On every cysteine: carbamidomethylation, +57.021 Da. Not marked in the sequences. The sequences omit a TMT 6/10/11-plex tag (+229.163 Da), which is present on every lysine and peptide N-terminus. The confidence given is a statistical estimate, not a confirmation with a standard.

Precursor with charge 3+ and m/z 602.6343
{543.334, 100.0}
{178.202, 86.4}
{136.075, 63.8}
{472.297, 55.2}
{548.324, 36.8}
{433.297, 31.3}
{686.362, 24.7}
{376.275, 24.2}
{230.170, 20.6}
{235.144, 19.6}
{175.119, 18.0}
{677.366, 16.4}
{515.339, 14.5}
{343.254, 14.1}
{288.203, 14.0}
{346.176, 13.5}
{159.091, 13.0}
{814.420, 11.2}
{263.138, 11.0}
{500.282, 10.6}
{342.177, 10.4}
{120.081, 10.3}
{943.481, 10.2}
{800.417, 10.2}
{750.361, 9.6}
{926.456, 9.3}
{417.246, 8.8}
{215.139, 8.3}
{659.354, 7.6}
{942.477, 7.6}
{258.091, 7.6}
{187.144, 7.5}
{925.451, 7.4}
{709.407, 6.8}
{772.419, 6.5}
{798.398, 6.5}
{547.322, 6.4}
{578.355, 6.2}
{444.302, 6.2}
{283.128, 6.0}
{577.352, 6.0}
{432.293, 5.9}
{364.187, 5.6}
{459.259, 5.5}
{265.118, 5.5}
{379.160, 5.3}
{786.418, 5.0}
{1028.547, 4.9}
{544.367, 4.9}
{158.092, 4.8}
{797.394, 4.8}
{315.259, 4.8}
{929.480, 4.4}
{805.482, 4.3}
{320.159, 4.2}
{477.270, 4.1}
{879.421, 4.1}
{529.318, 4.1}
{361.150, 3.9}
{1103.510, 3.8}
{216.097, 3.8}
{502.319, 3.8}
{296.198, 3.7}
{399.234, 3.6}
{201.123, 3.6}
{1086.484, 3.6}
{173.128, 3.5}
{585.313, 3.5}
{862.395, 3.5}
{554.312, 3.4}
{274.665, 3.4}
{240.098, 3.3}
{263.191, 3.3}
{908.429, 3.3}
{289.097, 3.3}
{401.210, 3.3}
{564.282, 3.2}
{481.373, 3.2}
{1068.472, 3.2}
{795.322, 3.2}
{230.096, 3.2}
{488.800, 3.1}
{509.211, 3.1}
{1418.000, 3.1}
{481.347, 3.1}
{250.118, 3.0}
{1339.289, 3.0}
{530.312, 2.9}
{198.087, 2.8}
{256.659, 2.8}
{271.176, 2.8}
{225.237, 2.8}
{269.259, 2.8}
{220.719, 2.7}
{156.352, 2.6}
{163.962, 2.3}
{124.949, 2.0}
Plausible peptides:
1) LEAPCQQWM(ox)ELR, probability 99%
Modified residues: oxidation on M9
Error: +0.4 ppm
Intensity explained: 37%
Cleavages seen: 9 of 11
Protein match: 5-hydroxyisourate hydrolase (Urah, Q9CRB3)
Location: 31-42
Measured neutral mass: 1804.881 Da
Order not fixed by the main ion series: P4-C5
Peaks accounted for: 158.092 is y1-NH3+; 159.091 is imm(W); 175.119 is y1+; 230.170 is cleaved tag; 271.176 is y2-NH3+; 288.203 is y2+; 315.259 is a1+; 343.254 is b1+; 399.234 is y3-H2O+; 417.246 is y3+; 444.302 is a2+; 472.297 is b2+; 500.282 is y4-CH4SO+; 515.339 is a3+; 543.334 is b3+; 564.282 is y4+; 686.362 is y5-CH4SO+; 750.361 is y5+; 772.419 is a5+; 800.417 is b5+; 814.420 is y6-CH4SO+; 942.477 is y7-CH4SO+

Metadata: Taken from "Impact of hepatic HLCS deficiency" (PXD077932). Sample organism: Mus musculus. Conditions of this sample: run type: fraction series; material: liver; genotype: Hlcs floxed; time: 24 h fasted; tmt mix: eGFP-injected control and iCre-injected Hlcs liver knockout; fraction: 14. The protease used was trypsin. The instrument in this experiment was Orbitrap Fusion Lumos; ions were fragmented by HCD.